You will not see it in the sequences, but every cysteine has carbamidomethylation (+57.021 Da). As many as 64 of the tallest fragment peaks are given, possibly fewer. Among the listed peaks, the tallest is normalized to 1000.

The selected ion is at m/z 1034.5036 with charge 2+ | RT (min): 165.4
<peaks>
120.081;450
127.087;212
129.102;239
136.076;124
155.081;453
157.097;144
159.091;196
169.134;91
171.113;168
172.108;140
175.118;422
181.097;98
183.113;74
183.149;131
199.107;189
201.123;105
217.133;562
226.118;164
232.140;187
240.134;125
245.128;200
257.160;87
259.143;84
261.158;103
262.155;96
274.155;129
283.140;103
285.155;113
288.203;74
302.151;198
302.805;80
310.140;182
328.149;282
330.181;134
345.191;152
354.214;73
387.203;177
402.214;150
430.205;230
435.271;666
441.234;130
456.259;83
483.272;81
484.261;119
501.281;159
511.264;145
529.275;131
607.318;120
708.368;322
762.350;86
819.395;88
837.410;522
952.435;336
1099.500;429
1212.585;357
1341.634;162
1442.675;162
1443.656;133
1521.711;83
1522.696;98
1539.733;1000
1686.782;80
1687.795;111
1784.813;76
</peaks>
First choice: VGAGPFPTELFDETGDFLR
Certainty: very high
PTMs: none
Chemical formula: C95H138N22O30
Calculated monoisotopic mass: 2066.9949 Da
Intensity explained: 76%
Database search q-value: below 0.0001
From protein: Adenylosuccinate synthetase (purA, B4F271)
Measured neutral mass: 2066.993 Da
Order not fixed by the main ion series: V1-G2, A3-G4, G15-D16
Marked peaks:
mz,ion
175.118,y1+
288.203,y2+
435.271,y3+
607.318,y5+
708.368,y6+
837.410,y7+
952.435,y8+
1099.500,y9+
1212.585,y10+
1341.634,y11+
1442.675,y12+
1539.733,y13+
1686.782,y14+
157.097,b2+
285.155,b4+
529.275,b6+
819.395,y7-H2O+
1521.711,y13-H2O+
1522.696,y13-NH3+
511.264,b6-H2O+
129.102,a2+
257.160,a4+
501.281,a6+
127.087,internal-GP-CO
155.081,internal-GP
171.113,internal-PT-CO
181.097,internal-PT-H2O
199.107,internal-PT
217.133,internal-PF-CO
226.118,internal-AGP
245.128,internal-PF
261.158,internal-LF
283.140,internal-GAGP
302.151,internal-GPF
310.140,internal-PTE-H2O
328.149,internal-PTE
441.234,internal-PTEL
120.081,F immonium
1687.795,y14+ isotope

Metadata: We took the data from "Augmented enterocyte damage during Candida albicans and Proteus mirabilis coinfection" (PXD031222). Organisms in this study: Candida albicans and Proteus mirabilis HI4320. Sample details: strain: HI4320; medium: KBM cell culture medium; treatment: none (unconditioned medium); time: 5 h. enzyme=trypsin. MS used: Q Exactive HF.